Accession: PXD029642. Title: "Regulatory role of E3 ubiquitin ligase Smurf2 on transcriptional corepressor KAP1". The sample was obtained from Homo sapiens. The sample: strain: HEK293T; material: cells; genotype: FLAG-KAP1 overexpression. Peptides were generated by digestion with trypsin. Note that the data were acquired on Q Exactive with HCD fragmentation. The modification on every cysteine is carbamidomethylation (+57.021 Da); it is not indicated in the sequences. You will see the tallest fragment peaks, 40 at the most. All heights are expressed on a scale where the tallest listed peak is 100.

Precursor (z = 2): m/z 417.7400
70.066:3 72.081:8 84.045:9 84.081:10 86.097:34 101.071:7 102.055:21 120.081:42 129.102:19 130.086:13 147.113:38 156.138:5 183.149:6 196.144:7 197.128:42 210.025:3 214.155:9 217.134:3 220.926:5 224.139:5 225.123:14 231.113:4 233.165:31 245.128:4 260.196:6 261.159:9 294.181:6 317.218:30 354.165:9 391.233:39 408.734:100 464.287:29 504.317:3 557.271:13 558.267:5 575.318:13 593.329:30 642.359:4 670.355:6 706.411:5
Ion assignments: 147.11 -> y1, 260.20 -> y2, 317.22 -> y3, 464.29 -> y4, 593.33 -> y5, 706.41 -> y6, 129.10 -> y1-H2O, 130.09 -> y1-NH3, 575.32 -> y5-H2O, 224.14 -> b2-H2O, 225.12 -> b2-NH3, 354.17 -> b3-NH3, 557.27 -> b5-H2O, 670.36 -> b6-H2O, 101.07 -> a1, 214.16 -> a2, 408.73 -> p-H2O^2, 84.05 -> imm. E-H2O, 84.08 -> imm. K-NH3, 86.10 -> imm. L/I, 102.06 -> imm. E, 120.08 -> imm. F
Peptide call: QLEFGLK
Estimated probability: 0.99
Modified residues: none | Elemental formula: C39H63N9O11 | Theoretical neutral mass: 833.4647 Da | Precursor mass error: +0.9 ppm | Bonds covered: 6 of 6 | From protein: Zinc finger protein 8 (ZNF8, P17098) | Protein's organism: Homo sapiens